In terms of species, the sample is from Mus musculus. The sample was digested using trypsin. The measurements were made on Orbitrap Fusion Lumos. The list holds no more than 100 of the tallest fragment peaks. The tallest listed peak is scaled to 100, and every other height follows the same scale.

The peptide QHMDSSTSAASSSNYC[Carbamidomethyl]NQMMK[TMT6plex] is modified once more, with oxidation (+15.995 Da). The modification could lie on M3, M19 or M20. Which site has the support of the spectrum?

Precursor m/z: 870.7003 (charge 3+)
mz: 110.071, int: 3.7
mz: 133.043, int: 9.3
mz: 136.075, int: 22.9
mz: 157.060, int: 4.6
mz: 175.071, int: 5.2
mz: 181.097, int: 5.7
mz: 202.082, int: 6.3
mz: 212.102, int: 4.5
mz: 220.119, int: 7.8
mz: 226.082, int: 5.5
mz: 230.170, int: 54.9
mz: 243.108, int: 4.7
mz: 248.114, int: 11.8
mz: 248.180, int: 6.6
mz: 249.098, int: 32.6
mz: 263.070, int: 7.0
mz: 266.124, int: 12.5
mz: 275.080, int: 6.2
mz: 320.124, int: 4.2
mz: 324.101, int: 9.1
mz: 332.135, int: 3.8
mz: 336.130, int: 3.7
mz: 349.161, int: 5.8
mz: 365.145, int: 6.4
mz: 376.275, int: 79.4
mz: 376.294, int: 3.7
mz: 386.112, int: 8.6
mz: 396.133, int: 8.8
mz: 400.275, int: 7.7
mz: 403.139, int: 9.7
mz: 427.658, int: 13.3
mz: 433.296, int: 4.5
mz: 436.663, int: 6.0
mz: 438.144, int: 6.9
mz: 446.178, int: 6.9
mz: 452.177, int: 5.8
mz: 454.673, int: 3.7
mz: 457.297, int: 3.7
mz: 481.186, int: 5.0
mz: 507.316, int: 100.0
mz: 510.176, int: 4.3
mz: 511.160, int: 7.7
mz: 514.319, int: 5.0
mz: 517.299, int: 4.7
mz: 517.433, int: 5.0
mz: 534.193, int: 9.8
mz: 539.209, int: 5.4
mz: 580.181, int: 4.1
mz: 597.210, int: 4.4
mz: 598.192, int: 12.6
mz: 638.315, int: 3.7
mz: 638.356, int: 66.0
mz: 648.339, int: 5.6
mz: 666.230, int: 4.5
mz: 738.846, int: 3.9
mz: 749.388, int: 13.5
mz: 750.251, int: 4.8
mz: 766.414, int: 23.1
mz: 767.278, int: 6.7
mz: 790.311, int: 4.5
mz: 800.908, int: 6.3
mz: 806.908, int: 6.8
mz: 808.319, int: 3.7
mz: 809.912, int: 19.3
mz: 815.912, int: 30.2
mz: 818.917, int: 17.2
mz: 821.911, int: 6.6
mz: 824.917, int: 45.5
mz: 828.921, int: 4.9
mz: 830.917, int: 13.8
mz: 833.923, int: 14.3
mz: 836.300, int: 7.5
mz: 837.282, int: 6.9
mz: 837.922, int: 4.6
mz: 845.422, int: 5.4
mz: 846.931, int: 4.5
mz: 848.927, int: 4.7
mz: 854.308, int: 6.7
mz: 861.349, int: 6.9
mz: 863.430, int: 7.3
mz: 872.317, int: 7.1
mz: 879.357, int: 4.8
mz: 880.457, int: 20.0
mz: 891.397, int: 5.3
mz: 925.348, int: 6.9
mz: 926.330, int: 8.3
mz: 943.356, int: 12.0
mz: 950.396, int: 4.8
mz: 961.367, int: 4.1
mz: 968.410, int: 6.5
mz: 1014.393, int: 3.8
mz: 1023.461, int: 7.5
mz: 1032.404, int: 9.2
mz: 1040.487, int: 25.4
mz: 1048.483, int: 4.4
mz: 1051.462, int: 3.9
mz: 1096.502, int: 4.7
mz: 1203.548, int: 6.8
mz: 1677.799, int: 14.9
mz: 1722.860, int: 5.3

The modification is located at M3, i.e. QHM[Oxidation]DSSTSAASSSNYC[Carbamidomethyl]NQMMK[TMT6plex]. A modification at M3 accounts for y3 at 638.356, y4 at 766.414 and y6 at 1040.487, whereas one at M19 does not. Judged by y2 at 507.316, y3 at 638.356 and y6 at 1040.487, the fit is to M3 and not to M20.

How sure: 99%
Fragment assignments:
110.071	immonium H
133.043	immonium C(cam)
136.075	immonium Y
157.060	internal SS-H2O
175.071	internal SS
202.082	internal SN
230.170	whole tag
243.108	internal NQ
248.114	b2-H2O
249.098	b2-NH3
263.070	internal M[Oxidation]D
266.124	b2
275.080	internal C[Carbamidomethyl]N
324.101	internal YC[Carbamidomethyl]
349.161	b3-CH4SO
365.145	internal SNY
376.275	y1
396.133	b3-NH3
403.139	internal C[Carbamidomethyl]NQ
436.663	b8-H2O++
438.144	internal NYC[Carbamidomethyl]
452.177	internal SSNY
481.186	b9++
507.316	y2
510.176	b4-H2O
511.160	b4-NH3
597.210	b5-H2O
598.192	b5-NH3
638.356	y3
749.388	y4-NH3
766.414	y4
863.430	y5-NH3
872.317	b8-H2O
880.457	y5
943.356	b9-H2O
961.367	b9
968.410	b10-CH4SO
1014.393	b10-H2O
1023.461	y6-NH3
1032.404	b10
1040.487	y6
1203.548	y7